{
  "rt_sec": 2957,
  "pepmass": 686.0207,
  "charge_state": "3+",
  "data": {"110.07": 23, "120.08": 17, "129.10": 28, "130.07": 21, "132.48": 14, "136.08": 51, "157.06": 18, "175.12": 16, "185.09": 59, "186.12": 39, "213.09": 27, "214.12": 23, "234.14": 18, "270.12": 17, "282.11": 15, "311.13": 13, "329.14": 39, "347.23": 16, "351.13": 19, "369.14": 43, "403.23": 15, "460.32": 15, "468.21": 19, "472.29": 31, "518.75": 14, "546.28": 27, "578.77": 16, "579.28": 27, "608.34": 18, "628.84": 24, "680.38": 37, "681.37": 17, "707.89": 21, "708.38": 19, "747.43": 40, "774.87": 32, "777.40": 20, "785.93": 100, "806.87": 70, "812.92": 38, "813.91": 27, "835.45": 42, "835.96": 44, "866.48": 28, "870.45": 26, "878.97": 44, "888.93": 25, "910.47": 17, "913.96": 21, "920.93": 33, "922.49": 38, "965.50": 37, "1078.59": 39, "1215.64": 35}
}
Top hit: DPSSVGVAQHLTNTVFIDR (prob. 99%)
PTMs: none
Formula: C89H142N26O30
Calculated monoisotopic mass: 2055.0385 Da
Precursor mass error: +0.9 ppm
Explained intensity: 43%
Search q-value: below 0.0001
Source protein: Isoform 2 of Splicing regulatory glutamine/lysine-rich protein 1 (SREK1, Q8WXA9-2)
Residues: 71-89
Species: Homo sapiens
Precursor neutral mass: 2055.040 Da
Residues the ladder does not order: D1-P2, G6-Q9, T12-F16, I17-D18
Peak identities: 175.12 [y1] | 403.23 [y3] | 965.50 [y8] | 1078.59 [y9] | 1215.64 [y10] | 608.34 [y10++] | 785.93 [y14++] | 835.45 [y15++] | 878.97 [y16++] | 922.49 [y17++] | 213.09 [b2] | 546.28 [b11++] | 777.40 [y14-NH3++] | 870.45 [y16-NH3++] | 913.96 [y17-NH3++] | 282.11 [b3-H2O] | 369.14 [b4-H2O] | 468.21 [b5-H2O] | 185.09 [a2] | 110.07 [imm H] | 120.08 [imm F]

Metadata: Species of origin: Homo sapiens. Sample details: material: cell lysate affinity pull-down. Cleaved with trypsin. Instrument: Q Exactive Plus, HCD.